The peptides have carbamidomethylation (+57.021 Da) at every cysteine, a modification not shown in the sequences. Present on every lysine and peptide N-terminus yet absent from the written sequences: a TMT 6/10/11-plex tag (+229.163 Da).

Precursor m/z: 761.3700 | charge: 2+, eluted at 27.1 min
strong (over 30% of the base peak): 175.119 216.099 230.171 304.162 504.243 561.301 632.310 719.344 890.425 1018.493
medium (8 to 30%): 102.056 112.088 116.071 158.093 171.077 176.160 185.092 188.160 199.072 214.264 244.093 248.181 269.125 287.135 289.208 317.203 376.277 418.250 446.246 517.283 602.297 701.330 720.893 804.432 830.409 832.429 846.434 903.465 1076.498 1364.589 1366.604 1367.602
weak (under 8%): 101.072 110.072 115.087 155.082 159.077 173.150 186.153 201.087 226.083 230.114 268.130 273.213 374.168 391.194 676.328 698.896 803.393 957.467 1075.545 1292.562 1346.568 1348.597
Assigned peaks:
175.119: y1 +R
304.162: y2 +E
504.243: y4 +AE
803.393: y7 +LAD
890.425: y8 +S
1076.498: y10 +AD
317.203: b1 +S
446.246: b2 +E
517.283: b3 +A
632.310: b4 +D
719.344: b5 +S
832.429: b6 +L
903.465: b7 +A
1018.493: b8 +D
158.093: y1-NH3
287.135: y2-NH3
701.330: b5-H2O
289.208: a1
418.250: a2
804.432: a6
201.087: EA internal
102.056: imm E
112.088: imm R-NH3
230.171: whole tag
Interpretation: SEADSLADAEER
Assignment confidence: very strong
Mods: only the fixed ones
Chemical formula: C58[13C]4H101N16[15N]O27
Error: +6.4 ppm
Intensity explained: 63%
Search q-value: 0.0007
Measured neutral mass: 1520.725 Da
Cleavage: one end was not made by the enzyme
Order not shown by the fragments: A9-E10

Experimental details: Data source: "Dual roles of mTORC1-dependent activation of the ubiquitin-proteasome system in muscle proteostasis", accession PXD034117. In terms of species, the sample is from Mus musculus. The sample: material: skeletal muscle. The protein sample was treated with trypsin for digestion. Instrument | Q Exactive HF.